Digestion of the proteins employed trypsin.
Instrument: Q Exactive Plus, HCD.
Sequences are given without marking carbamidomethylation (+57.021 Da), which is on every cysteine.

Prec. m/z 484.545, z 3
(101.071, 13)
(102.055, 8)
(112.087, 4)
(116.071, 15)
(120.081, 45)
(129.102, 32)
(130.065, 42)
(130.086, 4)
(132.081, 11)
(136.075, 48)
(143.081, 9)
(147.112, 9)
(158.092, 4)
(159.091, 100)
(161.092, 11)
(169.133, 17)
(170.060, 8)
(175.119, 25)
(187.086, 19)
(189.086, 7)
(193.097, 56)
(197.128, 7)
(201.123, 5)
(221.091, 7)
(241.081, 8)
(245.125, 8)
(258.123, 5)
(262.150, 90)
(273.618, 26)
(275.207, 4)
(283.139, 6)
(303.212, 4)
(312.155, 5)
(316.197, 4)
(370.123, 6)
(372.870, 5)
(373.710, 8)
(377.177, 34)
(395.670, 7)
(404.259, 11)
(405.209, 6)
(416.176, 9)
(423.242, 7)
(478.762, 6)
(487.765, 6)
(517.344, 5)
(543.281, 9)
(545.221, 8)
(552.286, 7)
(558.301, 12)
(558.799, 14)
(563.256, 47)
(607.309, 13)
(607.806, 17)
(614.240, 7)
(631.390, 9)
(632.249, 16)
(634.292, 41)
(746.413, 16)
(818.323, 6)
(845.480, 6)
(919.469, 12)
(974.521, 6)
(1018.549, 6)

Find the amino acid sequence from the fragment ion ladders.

Neutral mass 1450.613 Da (precursor m/z 484.545, 3+).

The y ladder begins at 19.018 (water plus a proton) and is read from the C-terminus:
y1 175.119: +156.101 = R
y2 262.150: +87.031 = S
y3 377.177: +115.027 = D
y4 563.256: +186.079 = W
y5 634.292: +71.036 = A
MH+ exceeds the last y ion by 817.33, corresponding to residues left unassigned

Starting from a proton (1.007), the b series reads from the N-terminus:
b? 416.176: +415.169 = residues left unassigned
b? 545.221: +129.045 = E
b? 632.249: +87.028 = S
b? 818.323: +186.074 = W

The steps fix [415.169 Da]ESWAWDSR, where a mass stands for residues that they leave open.

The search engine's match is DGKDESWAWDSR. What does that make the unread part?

DGKD weighs 415.170, for the gap of 415.169.
Total: 1450.611 Da calculated, 1450.613 Da from the precursor.

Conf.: secure, 99%
Annotation:
175.119  y1 +R
262.150  y2 +S
377.177  y3 +D
563.256  y4 +W
634.292  y5 +A
416.176  b4
545.221  b5 +E
632.249  b6 +S
818.323  b7 +W
158.092  y1-17
245.125  y2-17
273.618  y4-17^2
283.139  b3-18
614.240  b6-18
258.123  int(WA)
102.055  imm(E)
112.087  imm(R-17)
159.091  imm(W)